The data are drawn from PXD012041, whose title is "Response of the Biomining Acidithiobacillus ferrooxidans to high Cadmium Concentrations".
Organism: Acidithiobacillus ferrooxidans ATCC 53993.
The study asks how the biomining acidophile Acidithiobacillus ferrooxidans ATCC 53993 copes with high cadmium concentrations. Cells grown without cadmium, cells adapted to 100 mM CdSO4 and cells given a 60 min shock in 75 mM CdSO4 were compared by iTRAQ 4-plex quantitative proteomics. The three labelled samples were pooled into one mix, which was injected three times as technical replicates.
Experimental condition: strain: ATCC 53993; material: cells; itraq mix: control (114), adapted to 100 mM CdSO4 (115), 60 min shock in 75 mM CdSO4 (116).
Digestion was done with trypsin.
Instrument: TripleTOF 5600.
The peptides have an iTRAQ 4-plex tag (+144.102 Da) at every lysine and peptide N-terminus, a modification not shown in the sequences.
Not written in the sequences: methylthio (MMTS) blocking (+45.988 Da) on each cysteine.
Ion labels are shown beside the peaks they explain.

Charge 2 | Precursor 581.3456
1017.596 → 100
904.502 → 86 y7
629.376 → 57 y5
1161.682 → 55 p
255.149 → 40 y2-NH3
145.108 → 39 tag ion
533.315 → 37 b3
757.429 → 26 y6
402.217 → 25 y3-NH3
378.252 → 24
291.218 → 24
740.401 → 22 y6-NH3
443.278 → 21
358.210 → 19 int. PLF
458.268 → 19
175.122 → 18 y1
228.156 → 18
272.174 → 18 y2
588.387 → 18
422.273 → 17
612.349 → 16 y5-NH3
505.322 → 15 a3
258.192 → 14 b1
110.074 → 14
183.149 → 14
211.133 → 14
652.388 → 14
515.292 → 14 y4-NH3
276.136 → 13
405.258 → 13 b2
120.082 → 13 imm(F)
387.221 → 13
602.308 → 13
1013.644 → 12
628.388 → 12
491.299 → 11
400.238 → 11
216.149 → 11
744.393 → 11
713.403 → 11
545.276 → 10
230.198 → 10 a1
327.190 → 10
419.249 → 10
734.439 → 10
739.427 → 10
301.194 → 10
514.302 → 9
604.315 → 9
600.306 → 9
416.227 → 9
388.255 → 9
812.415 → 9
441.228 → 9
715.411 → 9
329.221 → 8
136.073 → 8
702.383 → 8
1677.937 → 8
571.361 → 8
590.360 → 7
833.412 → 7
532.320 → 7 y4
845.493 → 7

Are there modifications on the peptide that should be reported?
No modification to report.

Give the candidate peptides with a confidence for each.
LFQPLFPR - 99%

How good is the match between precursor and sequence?
That is an error of -5.3 ppm, since the calculated m/z is 581.3487.

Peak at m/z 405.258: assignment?
m/z 405.258 is identified as b2, representing the first 2 residues (LF), charge 1+.

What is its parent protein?
Alpha-glucan family phosphorylase (DN052_00435, A0A2W1KGM1), residues 387 to 394.

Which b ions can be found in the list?
b1, b2 and b3.